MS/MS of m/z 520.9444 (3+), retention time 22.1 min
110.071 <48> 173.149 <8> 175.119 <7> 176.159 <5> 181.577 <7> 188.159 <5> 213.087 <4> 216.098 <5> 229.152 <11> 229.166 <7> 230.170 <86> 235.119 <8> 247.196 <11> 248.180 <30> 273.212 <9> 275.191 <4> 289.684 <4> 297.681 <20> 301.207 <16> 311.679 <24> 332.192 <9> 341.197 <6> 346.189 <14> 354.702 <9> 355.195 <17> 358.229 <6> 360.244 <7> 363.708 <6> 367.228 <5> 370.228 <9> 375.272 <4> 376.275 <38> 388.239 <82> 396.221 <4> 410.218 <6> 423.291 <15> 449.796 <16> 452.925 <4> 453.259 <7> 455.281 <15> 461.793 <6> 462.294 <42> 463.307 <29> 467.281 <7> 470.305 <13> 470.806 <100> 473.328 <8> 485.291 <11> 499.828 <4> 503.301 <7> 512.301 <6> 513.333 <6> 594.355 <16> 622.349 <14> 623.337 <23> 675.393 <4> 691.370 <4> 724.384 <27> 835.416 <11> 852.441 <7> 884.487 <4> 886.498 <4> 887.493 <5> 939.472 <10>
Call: [+229.1629]-ASPHSQTC[+57.0215]SK[+229.1629] - 0.99
Modifications: a TMT 6/10/11-plex tag on the N-terminus, carbamidomethylation on C8 and a TMT 6/10/11-plex tag on K10
Chemical formula: C59[13C]8H111N17[15N]2O21S
Precursor mass error: -1.2 ppm
Share of listed intensity explained: 55%
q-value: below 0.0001
Precursor neutral mass: 1559.811 Da
Residues whose order the peaks leave open: none
Marked peaks:
H immonium: 110.07
internal SQ: 216.10
whole tag: 230.17
internal PH: 235.12
a1: 273.21
b1: 301.21
b4^2: 311.68
b5-H2O^2: 346.19
b5^2: 355.20
a2: 360.24
b2-H2O: 370.23
y1: 376.28
b2: 388.24
b6-H2O^2: 410.22
y2: 463.31
b3-H2O: 467.28
b3: 485.29
a4: 594.36
b4: 622.35
y3: 623.34
b5-H2O: 691.37
y4: 724.38
y5-NH3: 835.42
y5: 852.44
y6: 939.47

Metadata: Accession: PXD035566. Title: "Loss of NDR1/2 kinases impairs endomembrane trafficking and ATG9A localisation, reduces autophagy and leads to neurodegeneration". Sample origin: Mus musculus. The sample: strain: C57BL/6J background; material: hippocampus; time: postnatal day 20; extract: total proteome (phospho-enrichment flow-through), high-pH reversed-phase fraction; tmt mix: 5 control and 5 Ndr1/2 double knockout hippocampi; fraction: high-pH fraction 4. The proteins were cleaved with trypsin. The instrument was Orbitrap Eclipse, and the fragmentation method was HCD.